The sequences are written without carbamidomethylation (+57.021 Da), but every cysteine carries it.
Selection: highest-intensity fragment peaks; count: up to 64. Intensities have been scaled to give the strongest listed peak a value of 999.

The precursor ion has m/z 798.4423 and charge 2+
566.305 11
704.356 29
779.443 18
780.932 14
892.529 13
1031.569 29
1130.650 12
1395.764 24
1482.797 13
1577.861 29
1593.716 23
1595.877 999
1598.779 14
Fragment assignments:
704.36  y6
1031.57  y8
1130.65  y9
1395.76  y11
1482.80  y12
779.44  b6
892.53  b7
1595.88  p
Peptide call: LSHQVK[+86.0368]ISEEALR
Est. probability: 40%
Lower-ranked matches: none
Neutral mass: 1594.870 Da

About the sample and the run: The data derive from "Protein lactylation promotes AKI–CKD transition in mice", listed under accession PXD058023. In terms of species, the sample is from Mus musculus. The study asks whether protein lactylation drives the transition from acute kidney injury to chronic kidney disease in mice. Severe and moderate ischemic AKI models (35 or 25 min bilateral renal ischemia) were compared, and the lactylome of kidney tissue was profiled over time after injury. Conditions of this sample: material: kidney. Cleaved with trypsin. Measurements were performed with timsTOF Pro as the instrument. Fragments with a clear isotope pattern were recalculated as singly charged ions.